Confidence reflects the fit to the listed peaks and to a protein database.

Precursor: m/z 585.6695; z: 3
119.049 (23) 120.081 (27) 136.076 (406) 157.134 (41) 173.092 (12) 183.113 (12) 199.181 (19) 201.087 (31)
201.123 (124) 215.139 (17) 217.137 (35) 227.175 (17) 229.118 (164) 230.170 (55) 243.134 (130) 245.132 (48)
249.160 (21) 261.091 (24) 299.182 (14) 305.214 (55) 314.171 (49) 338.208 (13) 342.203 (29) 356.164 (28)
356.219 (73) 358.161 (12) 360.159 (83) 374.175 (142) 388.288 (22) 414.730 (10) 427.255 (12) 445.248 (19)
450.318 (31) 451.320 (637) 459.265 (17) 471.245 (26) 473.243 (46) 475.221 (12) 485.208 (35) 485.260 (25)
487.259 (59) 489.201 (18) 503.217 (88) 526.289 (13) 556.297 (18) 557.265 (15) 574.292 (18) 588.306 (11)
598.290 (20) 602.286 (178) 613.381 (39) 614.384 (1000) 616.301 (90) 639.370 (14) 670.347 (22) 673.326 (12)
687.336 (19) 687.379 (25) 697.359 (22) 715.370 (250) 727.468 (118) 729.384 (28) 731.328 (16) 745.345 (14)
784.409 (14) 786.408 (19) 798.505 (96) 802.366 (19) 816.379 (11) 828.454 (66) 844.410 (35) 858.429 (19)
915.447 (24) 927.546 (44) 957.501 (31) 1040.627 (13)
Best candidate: VEMLEIIEAIYK[TMTpro] (prob. 99%)
Modified residues: a TMTpro tag on K12
Chemical formula: C75[13C]7H136N14[15N]2O23S
Monoisotopic mass: 1753.9861 Da
Error: +0.4 ppm
Share of listed intensity explained: 83%
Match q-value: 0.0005
From protein: Visinin-like protein 1 (Vsnl1, P62762)
Protein positions: 119-130
Taxon: Rattus norvegicus
Neutral mass: 1753.987 Da
Annotated peaks: 614.384 = y2, 451.320 = y1, 136.076 = immonium Y, 715.370 = b6, 602.286 = b5, 229.118 = b2, 374.175 = internal EML, 243.134 = internal LE, 201.123 = a2, 727.468 = y3, 798.505 = y4, 503.217 = internal EMLE, 360.159 = b3, 356.219 = internal LEI, 828.454 = b7, 487.259 = internal MLEI, 305.214 = cleaved tag, 314.171 = internal IEA, 245.132 = internal ML, 473.243 = b4, 927.546 = y5, 217.137 = internal ML-CO, 201.087 = internal EA, 957.501 = b8, 356.164 = internal EML-H2O, 687.379 = a6, 485.260 = internal EIIE, 261.091 = internal EM, 697.359 = b6-H2O, 199.181 = internal II-CO, 445.248 = a4, 574.292 = a5, 227.175 = internal II, 215.139 = internal LE-CO, 299.182 = y2-NH3^2+, 1040.627 = y6, 338.208 = internal LEI-H2O, 173.092 = internal EA-CO, 427.255 = internal IIEA

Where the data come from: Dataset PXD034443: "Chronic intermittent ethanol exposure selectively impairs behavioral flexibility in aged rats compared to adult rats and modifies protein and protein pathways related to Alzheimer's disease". The sample originates from Rattus norvegicus. Recorded for this sample: material: hippocampus; time: young adult (8 weeks old at start); tmt mix: ethanol gavage and water gavage rats; fraction: 2. The protease used was trypsin. Spectrometer: Q Exactive HF.